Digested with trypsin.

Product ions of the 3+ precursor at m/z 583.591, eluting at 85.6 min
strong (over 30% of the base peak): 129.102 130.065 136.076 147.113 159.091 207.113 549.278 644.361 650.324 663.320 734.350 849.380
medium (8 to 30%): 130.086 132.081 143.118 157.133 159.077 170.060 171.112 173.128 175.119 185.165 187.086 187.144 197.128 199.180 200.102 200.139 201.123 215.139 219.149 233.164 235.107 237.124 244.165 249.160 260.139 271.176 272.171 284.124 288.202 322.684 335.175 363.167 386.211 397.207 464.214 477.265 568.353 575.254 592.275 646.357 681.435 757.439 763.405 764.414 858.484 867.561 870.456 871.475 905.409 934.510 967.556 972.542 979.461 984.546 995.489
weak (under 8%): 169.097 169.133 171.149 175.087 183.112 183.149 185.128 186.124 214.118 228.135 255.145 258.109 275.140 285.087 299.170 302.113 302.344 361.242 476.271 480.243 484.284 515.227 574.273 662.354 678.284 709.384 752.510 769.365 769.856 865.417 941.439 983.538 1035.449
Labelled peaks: 147.113 y1 | 335.175 y3 | 464.214 y4 | 592.275 y5 | 663.320 y6 | 734.350 y7 | 849.380 y8 | 1035.449 y9 | 235.107 b2 | 363.167 b3 | 129.102 y1-H2O | 130.086 y1-NH3 | 575.254 y5-NH3 | 207.113 a2 | 258.109 int. DAA | 136.076 imm(Y) | 159.091 imm(W)
Possible peptides:
* SFQSTYWDAAQEGMK, confident
Modified residues: none
Chemical formula: C77H109N19O26S
Explained intensity: 34%
Cleavages seen: 10 of 14
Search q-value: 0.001
Neutral mass: 1747.751 Da
Stretches of unproven order: S1-F2, S4-Y6, G13-M14